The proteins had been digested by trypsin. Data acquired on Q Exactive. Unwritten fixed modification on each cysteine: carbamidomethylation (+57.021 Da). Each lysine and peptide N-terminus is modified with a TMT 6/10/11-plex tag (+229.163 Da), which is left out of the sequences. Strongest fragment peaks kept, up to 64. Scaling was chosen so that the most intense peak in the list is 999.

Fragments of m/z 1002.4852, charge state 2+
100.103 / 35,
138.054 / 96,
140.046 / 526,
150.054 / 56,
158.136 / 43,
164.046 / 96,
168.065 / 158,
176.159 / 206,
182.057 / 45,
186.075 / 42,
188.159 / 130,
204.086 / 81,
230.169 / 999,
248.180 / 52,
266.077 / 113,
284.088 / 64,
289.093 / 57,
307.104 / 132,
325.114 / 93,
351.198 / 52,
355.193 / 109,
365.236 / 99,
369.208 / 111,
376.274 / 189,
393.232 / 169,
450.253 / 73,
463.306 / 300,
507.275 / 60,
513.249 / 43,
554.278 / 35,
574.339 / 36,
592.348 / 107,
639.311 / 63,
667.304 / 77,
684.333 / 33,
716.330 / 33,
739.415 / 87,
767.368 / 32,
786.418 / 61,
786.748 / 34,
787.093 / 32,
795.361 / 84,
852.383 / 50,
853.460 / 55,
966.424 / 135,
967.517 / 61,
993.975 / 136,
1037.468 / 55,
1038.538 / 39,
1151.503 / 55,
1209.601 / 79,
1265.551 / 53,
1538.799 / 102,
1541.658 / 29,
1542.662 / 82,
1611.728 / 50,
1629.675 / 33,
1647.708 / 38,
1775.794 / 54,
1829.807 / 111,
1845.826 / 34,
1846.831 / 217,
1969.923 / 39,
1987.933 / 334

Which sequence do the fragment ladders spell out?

Precursor neutral mass is 2002.956 Da (m/z 1002.4852, charge state 2+).

From a start of water plus a proton (19.018), the y ions read from the C-terminal end:
y1 376.274: +357.256 = K(+229.16)
y2 463.306: +87.032 = S
y3 592.348: +129.042 = E
y4 739.415: +147.067 = F
y5 853.460: +114.045 = N
y7 1038.538: +185.078 = possibly A + N, or G + Q
y9 1209.601: +171.063 = possibly G + N
y 1611.728: +402.127 = an unread stretch
From the final y ion to the whole peptide (MH+): 392.24 = Y with the terminal +229.16

Series: b; read from: N-terminus; start: a proton (1.007):
b1 393.232: +392.225 = Y with the terminal +229.16
b2 450.253: +57.021 = G
b3 507.275: +57.022 = G
b4 667.304: +160.029 = C(+57.02)
b5 795.361: +128.057 = Q
b6 852.383: +57.022 = G
b7 966.424: +114.041 = N
b8 1037.468: +71.044 = A
b9 1151.503: +114.035 = N
b10 1265.551: +114.048 = N
b12 1541.658: +276.107 = possibly E + F
How far from the last b ion to MH+ minus water? 444.29 = possibly K(+229.16) + S

The peptide that matches is YGGCQGNANNFESK, with a calculated mass of 2002.957 Da.

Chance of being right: 99%
Fragment annotation:
  376.274 y1+
  463.306 y2+
  592.348 y3+
  739.415 y4+
  853.460 y5+
  1038.538 y7+
  1209.601 y9+
  1611.728 y13+
  393.232 b1+
  450.253 b2+
  507.275 b3+
  667.304 b4+
  795.361 b5+
  852.383 b6+
  966.424 b7+
  1037.468 b8+
  1151.503 b9+
  1265.551 b10+
  1541.658 b12+
  574.339 y3-H2O+
  365.236 a1+
  639.311 a4+
  767.368 a5+
  993.975 precursor-NH3++
  230.169 whole tag